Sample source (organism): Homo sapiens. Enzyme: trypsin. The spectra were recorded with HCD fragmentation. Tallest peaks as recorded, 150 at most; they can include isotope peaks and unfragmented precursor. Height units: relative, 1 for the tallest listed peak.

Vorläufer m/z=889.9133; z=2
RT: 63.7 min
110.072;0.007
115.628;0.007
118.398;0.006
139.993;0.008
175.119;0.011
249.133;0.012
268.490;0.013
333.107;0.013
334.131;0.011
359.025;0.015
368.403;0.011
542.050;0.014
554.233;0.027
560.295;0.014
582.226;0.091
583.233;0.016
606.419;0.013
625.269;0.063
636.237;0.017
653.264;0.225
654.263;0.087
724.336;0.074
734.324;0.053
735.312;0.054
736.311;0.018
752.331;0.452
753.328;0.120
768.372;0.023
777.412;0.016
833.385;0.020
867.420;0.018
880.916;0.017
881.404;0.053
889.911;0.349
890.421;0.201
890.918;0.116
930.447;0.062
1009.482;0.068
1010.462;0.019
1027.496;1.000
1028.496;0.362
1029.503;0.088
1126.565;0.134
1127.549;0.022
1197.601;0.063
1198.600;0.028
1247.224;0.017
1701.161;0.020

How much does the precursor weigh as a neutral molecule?
Neutral mass: 1777.812 Da; formula: (m/z − 1.00728) × 2.

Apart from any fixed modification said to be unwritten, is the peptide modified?
Nope.

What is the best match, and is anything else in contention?
NESGGHAVPPGSETHFR
Posterior probability: 0.99
Alternatives: nothing close

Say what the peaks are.
110.07 [imm(H)] | 175.12 [y1] | 554.23 [a6] | 560.30 [y4] | 582.23 [b6] | 583.23 [b6 iso1] | 625.27 [a7] | 636.24 [b7-NH3] | 653.26 [b7] | 654.26 [b7 iso1] | 724.34 [a8] | 734.32 [b8-H2O] | 735.31 [b8-NH3] | 736.31 [b8-NH3 iso1] | 752.33 [b8] | 753.33 [b8 iso1] | 768.37 [y15^2+] | 833.39 [y7] | 880.92 [prec-H2O^2+] | 881.40 [prec-NH3^2+] | 889.91 [prec^2+] | 930.45 [y8] | 1009.48 [y9-H2O] | 1010.46 [y9-NH3] | 1027.50 [y9] | 1028.50 [y9 iso1] | 1029.50 [y9 iso2] | 1126.57 [y10] | 1197.60 [y11] | 1198.60 [y11 iso1]

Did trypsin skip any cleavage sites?
Missed sites: 0.

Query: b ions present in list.
b6, b7 and b8.

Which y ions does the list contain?
y1, y4, y7, y8, y9, y10, y11 and y15.

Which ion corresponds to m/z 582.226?
m/z 582.226 is labelled b6, which refers to the first 6 residues (NESGGH), charge 1+.